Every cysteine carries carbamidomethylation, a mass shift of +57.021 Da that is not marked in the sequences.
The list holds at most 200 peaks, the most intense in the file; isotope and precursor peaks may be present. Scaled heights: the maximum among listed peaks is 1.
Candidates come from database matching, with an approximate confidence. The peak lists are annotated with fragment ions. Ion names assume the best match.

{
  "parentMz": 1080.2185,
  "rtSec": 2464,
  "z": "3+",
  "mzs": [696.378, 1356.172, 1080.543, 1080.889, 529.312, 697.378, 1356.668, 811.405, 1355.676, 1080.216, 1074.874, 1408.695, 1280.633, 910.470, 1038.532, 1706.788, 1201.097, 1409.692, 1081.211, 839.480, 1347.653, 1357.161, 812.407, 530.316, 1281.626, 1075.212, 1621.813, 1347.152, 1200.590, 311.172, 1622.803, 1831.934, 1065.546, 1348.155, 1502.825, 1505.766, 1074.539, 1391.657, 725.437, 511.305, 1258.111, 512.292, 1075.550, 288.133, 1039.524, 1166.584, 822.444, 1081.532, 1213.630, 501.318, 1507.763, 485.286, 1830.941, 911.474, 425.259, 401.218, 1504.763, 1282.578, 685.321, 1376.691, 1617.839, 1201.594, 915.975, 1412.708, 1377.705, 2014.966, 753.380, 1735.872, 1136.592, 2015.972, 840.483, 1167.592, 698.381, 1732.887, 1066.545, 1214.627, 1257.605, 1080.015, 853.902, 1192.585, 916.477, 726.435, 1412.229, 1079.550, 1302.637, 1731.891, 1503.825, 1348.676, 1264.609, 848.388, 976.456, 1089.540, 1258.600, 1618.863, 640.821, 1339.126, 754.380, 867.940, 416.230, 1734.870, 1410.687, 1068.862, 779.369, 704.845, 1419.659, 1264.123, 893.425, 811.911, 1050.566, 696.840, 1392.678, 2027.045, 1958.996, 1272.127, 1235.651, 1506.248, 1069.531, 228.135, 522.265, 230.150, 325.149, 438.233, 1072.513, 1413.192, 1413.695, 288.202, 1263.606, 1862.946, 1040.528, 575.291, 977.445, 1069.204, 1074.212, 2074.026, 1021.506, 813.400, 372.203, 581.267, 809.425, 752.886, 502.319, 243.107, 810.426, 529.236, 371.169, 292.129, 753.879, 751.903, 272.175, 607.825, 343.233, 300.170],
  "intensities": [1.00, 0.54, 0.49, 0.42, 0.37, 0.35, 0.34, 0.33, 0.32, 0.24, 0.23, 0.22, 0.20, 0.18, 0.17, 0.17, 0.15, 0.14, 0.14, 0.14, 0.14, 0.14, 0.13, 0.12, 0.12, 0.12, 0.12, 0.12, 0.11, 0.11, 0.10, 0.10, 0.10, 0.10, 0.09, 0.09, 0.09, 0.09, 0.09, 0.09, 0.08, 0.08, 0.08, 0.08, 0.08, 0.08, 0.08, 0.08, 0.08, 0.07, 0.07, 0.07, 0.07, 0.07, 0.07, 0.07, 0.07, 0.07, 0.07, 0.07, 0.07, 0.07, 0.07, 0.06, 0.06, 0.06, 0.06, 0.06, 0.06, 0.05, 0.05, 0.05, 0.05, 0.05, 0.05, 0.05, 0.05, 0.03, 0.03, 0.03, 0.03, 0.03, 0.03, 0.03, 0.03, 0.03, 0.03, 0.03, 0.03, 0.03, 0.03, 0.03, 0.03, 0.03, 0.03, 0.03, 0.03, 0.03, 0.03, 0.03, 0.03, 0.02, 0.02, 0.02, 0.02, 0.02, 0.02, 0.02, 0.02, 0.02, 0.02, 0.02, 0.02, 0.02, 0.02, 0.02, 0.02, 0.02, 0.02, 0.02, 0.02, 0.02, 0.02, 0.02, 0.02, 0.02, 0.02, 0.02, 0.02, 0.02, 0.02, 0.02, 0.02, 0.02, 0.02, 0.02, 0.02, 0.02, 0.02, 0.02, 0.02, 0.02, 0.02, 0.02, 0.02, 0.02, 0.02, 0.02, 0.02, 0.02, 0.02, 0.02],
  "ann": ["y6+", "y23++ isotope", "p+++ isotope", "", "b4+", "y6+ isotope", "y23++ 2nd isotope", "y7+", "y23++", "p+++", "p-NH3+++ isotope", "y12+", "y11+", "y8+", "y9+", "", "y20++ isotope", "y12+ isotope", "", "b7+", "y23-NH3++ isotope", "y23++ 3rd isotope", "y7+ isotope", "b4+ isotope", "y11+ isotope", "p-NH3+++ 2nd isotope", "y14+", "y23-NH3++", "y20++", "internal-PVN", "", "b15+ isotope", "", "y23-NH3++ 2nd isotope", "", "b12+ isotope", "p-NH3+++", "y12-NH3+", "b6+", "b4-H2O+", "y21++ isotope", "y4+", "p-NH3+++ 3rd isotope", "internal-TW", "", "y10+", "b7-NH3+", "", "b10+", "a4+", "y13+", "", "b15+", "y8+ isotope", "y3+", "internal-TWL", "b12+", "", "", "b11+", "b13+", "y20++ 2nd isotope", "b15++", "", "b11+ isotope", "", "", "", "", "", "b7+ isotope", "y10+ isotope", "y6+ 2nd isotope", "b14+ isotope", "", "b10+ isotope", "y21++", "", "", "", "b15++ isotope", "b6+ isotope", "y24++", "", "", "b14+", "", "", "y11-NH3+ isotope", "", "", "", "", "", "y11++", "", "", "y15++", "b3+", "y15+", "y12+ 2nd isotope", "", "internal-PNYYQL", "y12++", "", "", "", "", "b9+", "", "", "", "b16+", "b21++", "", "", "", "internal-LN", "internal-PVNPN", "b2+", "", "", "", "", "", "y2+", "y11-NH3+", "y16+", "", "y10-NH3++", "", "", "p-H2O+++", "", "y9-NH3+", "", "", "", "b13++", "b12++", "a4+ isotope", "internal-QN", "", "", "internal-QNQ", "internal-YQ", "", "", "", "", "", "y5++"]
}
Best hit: KTWLPVNPNYYQLNVQNQQVDPSSHLR
Certainty: 0.99
Competing matches: none found
Chemical formula: C145H220N42O43
Calculated monoisotopic mass: 3237.6319 Da
Matched intensity: 78%
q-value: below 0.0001
Source protein: alpha-glucosidase (NEZAVI_LOCUS11507, A0A9P0MRX4)
Protein positions: 433-459
Protein's organism: Nezara viridula
Measured neutral mass: 3237.634 Da
Order not fixed by the main ion series: K1-T2, P5-V6, P8-N9, L26-R27

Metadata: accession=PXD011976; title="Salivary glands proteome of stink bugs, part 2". Organism: Nezara viridula. Salivary glands from four mature females dissected, crushed and sonicated in extraction buffer; reduced, alkylated, cleaned up with a 2D Clean-Up Kit, digested in solution with trypsin; LC-MS/MS on Q Exactive Plus, positive ion mode. Conditions of this sample: material: salivary glands; sex and stage: mature female; extract: soluble protein extract, trypsin digest. Digestion enzyme: trypsin. Instrument for these spectra: Q Exactive Plus.